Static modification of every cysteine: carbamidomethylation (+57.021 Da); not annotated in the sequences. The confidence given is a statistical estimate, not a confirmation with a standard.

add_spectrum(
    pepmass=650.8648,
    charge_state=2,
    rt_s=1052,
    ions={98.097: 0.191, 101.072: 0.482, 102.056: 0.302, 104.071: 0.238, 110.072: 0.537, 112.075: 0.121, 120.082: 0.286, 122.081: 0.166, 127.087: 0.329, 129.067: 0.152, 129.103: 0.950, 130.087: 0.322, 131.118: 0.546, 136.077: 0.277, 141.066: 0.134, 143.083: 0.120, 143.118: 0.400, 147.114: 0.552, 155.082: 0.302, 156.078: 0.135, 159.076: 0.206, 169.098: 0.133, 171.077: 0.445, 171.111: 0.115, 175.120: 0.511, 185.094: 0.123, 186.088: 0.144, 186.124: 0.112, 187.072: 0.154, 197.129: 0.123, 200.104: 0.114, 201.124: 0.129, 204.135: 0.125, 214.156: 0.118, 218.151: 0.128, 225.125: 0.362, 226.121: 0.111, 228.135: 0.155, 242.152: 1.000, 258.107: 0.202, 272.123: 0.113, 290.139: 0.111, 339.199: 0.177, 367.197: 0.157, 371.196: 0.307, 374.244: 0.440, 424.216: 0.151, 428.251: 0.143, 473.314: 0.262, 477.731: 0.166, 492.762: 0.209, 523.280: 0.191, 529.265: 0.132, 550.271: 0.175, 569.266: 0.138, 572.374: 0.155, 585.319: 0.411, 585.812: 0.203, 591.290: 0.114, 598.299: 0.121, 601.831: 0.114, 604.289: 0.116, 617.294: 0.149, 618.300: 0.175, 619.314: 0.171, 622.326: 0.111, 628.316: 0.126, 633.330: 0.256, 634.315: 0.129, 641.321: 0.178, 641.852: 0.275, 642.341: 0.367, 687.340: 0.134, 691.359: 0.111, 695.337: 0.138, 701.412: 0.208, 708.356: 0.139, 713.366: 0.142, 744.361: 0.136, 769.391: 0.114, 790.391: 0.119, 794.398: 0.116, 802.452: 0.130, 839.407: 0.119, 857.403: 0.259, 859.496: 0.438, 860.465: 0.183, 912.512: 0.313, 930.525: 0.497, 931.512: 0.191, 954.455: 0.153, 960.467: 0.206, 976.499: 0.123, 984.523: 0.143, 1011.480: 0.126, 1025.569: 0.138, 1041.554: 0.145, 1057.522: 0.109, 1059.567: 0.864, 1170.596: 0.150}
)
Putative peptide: IQEAGTEVVK(+27.99)AK
Assignment confidence: fairly confident
Not ruled out: none in contention
Modified residues: formylation on K10
Formula: C56H97N15O20
Calculated monoisotopic mass: 1299.7034 Da
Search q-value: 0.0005
Protein match: Malate dehydrogenase, mitochondrial (MDH2, P40926)
Protein positions: 230-241
Residues whose order the peaks leave open: I1-Q2
Ions assigned: [(242.152, "b2"), (129.103, "y1-H2O"), (1059.567, "y10"), (147.114, "y1"), (930.525, "y9"), (101.072, "Q immonium"), (374.244, "y3"), (859.496, "y8"), (585.319, "y11-H2O^2"), (642.341, "p-NH3^2"), (225.125, "b2-NH3"), (130.087, "y1-NH3"), (912.512, "y9-H2O"), (371.196, "b3"), (102.056, "E immonium"), (641.852, "p-H2O^2"), (473.314, "y4"), (701.412, "y6"), (585.812, "y11-NH3^2"), (572.374, "y5"), (424.216, "b4-H2O"), (1170.596, "y11-NH3"), (1041.554, "y10-H2O"), (802.452, "y7"), (201.124, "y2-NH3"), (218.151, "y2"), (214.156, "a2")]

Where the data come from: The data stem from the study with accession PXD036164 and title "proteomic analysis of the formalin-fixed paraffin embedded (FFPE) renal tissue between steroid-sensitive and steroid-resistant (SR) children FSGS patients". The sample was taken from Homo sapiens. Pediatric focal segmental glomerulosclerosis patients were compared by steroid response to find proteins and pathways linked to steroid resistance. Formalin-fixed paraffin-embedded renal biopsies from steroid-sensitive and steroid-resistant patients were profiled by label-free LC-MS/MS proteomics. The sample: material: kidney biopsy, formalin-fixed paraffin-embedded; clinical group: focal segmental glomerulosclerosis (children). The protease here was trypsin. Spectra were acquired by HCD fragmentation; the instrument was Q Exactive HF.